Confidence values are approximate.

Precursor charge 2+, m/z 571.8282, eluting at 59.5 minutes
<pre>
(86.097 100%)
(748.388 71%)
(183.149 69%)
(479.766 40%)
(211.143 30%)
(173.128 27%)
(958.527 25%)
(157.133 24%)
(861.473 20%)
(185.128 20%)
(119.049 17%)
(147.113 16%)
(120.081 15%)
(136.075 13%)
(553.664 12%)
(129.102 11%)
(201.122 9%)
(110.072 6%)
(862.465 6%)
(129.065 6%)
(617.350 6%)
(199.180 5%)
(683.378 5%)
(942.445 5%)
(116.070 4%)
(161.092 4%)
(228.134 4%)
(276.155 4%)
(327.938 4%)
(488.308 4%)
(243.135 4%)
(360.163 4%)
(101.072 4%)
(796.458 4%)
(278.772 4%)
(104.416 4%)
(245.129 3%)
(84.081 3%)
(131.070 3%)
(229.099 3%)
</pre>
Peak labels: 84.08 -> imm. K-NH3, 86.10 -> imm. L/I, 129.10 -> y1-H2O, 147.11 -> y1, 157.13 -> a2, 183.15 -> internal-PI-CO, 185.13 -> b2, 211.14 -> internal-PI, 243.14 -> internal-LE, 245.13 -> internal-IM, 276.16 -> y2, 479.77 -> y8++, 488.31 -> y4, 617.35 -> y5, 683.38 -> internal-PIMEVL, 748.39 -> y6, 861.47 -> y7, 958.53 -> y8
Proposed peptides:
#1 LAPIMEVLEK | 0.99
Modified residues: none; Error: +0.1 ppm; Share of listed intensity explained: 74%; Bond coverage: 7 of 9; Protein: Pre-mRNA-splicing factor NTC20 (NTC20, P38302); Protein positions: 105-114; Species: Saccharomyces cerevisiae; Order not shown by the fragments: L1-A2, V7-L8

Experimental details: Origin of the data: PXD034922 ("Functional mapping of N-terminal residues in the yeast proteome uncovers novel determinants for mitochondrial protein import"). Taxon: Saccharomyces cerevisiae. Recorded for this sample: strain: BY4741; material: cells; genotype: NAT3-protein A tagged; treatment: bait Nat3p (NatB); extract: IgG affinity purification of translating ribosomes (sel-TRAP). The digesting enzyme was trypsin. Peptides were fragmented with HCD and the spectra were recorded on Q Exactive.